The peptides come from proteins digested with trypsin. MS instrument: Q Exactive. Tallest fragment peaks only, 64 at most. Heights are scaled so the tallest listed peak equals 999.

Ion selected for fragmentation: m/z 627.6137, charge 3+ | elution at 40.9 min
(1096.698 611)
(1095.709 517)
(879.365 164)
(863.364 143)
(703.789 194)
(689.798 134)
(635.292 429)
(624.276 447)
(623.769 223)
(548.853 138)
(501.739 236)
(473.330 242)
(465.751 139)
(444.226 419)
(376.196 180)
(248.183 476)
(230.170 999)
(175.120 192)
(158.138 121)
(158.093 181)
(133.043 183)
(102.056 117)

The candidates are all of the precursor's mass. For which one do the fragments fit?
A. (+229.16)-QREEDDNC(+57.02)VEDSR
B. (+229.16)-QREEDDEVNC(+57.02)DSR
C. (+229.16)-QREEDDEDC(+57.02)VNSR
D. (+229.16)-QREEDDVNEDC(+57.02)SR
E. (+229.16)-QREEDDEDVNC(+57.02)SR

Option C: (+229.16)-QREEDDEDC(+57.02)VNSR.

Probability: 0.99
Peak labels: 175.120 [y1], 376.196 [y3], 635.292 [y5], 879.365 [y7], 444.226 [b5(2+)], 501.739 [b6(2+)], 623.769 [b8(2+)], 703.789 [b9(2+)], 158.093 [y1-NH3], 102.056 [imm E], 133.043 [imm C(cam)], 230.170 [whole tag]